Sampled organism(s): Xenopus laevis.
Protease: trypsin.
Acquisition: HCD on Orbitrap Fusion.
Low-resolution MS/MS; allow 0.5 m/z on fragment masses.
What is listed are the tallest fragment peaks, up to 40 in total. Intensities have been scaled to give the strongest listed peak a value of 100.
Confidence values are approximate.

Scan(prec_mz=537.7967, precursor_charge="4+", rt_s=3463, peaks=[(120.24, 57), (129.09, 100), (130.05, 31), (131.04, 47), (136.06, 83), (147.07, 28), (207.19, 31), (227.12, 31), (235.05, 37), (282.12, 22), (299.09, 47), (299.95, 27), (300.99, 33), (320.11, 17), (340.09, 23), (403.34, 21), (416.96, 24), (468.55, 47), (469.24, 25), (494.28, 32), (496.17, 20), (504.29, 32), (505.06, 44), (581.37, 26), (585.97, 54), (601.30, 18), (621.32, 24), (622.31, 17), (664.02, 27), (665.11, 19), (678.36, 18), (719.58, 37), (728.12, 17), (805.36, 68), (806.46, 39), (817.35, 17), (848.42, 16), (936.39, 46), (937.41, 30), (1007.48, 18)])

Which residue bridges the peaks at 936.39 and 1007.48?
They sit 71.09 apart, and that matches alanine (A) (residue mass 71.04).

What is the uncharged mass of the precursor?
Subtract 1.00728 from the m/z and multiply the result by 4: 2147.158 Da.

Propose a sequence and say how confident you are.
LKPELLQGVYAMGFNRPSK
Confidence: 0.99

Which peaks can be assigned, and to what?
y1-18 at 129.09, imm Y at 136.06, y1 at 147.07, y7^2 at 403.34, y9^2 at 504.29, b5 at 581.37, y10^2 at 585.97, y5 at 601.30, y12^2 at 664.02, y13^2 at 728.12, y7 at 805.36, y7 iso1 at 806.46, y8 at 936.39, y8 iso1 at 937.41, y9 at 1007.48

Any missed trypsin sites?
Zero missed sites.

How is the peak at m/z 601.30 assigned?
The ion y5 accounts for m/z 601.30: the last 5 residues (NRPSK), charge 1+.